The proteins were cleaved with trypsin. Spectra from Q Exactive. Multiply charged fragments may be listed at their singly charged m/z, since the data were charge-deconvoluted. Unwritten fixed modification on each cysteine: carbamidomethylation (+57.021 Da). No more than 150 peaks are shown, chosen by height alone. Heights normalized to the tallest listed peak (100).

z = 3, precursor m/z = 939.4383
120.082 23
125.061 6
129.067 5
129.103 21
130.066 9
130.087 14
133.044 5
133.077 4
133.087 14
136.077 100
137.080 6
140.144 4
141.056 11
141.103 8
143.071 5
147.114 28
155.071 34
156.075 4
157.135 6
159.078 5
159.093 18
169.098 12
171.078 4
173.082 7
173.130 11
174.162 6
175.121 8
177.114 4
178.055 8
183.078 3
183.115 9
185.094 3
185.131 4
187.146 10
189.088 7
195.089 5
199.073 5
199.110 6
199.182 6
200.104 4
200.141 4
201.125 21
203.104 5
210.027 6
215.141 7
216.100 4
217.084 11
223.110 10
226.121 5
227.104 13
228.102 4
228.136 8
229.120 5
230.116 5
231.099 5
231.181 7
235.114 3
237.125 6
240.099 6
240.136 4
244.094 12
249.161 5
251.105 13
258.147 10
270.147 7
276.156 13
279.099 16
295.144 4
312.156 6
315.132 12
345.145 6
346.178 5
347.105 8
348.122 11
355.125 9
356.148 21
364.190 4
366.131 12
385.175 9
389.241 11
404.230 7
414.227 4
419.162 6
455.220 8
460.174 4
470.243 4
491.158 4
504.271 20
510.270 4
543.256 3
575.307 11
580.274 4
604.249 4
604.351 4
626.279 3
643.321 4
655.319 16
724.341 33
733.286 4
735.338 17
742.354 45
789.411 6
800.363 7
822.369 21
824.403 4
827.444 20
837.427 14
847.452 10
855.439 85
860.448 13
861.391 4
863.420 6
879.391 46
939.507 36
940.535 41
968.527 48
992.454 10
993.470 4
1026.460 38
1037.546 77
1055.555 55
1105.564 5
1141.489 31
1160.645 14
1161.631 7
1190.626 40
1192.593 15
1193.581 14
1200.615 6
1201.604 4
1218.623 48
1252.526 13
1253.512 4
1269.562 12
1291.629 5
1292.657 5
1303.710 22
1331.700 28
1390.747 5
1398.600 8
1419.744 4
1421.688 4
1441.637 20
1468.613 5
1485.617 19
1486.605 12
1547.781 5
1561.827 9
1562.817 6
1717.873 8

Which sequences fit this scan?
{"RPSEGQSLISYLSEQDFGSCADLEK": "near certain, 99%"}

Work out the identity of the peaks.
F immonium 120.082, y1-H2O 129.103, y2-NH3^2 130.066, y1-NH3 130.087, C(cam) immonium 133.044, Y immonium 136.077, Y immonium iso1 137.080, y1 147.114, internal SL-CO 173.130, internal SL-H2O 183.115, internal PS 185.094, internal SE-CO 189.088, internal SE-H2O 199.073, internal SL 201.125, internal QS 216.100, internal SE 217.084, internal SY-CO 223.110, internal DL 229.120, internal QD 244.094, internal SY 251.105, y2-H2O 258.147, y2 276.156, internal EGQ 315.132, internal SEQ 345.145, internal ISY-H2O 346.178, internal CAD 347.105, internal ISY 364.190, y3 389.241, internal SEQD 460.174, b4 470.243, y4 504.271, y5 575.307, y11-H2O^2 626.279, b6 655.319, b7-H2O 724.341, y6 735.338, b7 742.354, y7 822.369, a8 827.444, b8-H2O 837.427, b8 855.439, y8-H2O 861.391, y8 879.391, b9 968.527, y9 1026.460, b10-H2O 1037.546, b10 1055.555, y10 1141.489, a11 1190.626, b11-H2O 1200.615, b11 1218.623, y11-NH3 1252.526, y11 1269.562, a12 1303.710, b12 1331.700, y12 1398.600, y13-NH3 1468.613, y13 1485.617, b14 1547.781

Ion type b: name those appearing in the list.
b4, b6, b7, b8, b9, b10, b11, b12 and b14.

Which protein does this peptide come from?
Run domain Beclin-1-interacting and cysteine-rich domain-containing protein (RUBCN, Q92622), residues 467 to 491.

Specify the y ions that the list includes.
y1, y2, y3, y4, y5, y6, y7, y8, y9, y10, y11, y12 and y13.

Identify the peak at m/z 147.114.
Ion: y1. m/z: 147.114. Corresponds to the last residue (K), charge 1+.